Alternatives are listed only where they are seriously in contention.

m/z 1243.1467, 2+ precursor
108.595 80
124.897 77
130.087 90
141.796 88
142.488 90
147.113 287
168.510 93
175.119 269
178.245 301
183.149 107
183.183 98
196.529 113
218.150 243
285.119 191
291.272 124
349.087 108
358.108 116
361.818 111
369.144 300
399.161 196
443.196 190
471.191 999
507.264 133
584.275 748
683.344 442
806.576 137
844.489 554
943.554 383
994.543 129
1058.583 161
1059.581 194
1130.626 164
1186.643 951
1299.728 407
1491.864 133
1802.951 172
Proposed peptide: C(pyrocam)DVILVSDTSLIGADVPSITTGLR
Reliability: possible
Neutral mass: 2484.279 Da
What each peak is: 175.119 y1, 358.108 b3, 443.196 a4, 471.191 b4, 584.275 b5, 683.344 b6, 844.489 y8, 943.554 y9, 1058.583 y10, 1059.581 y10 iso1, 1186.643 y12, 1299.728 y13, 1802.951 y18

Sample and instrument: Source organism: Prevotella intermedia ATCC 25611 = DSM 20706. The study characterises C-terminal glycosylation and signal cleavage of type IX secretion system cargo proteins in Prevotella intermedia, which carry short or long C-terminal signal domains. Membrane and outer membrane vesicle fractions were partially deglycosylated, separated by SDS-PAGE into gel segments and analysed by LC-MS/MS; culture fluid proteins below 10 kDa were analysed to locate cleavage sites. Sample conditions: strain: ATCC 25611; medium: brain-heart infusion and tryptic soy broth with hemin, vitamin K and cysteine; time: 24 h growth. Digestion of the proteins employed trypsin. The mass spectrometer used for acquisition was Orbitrap Fusion Lumos.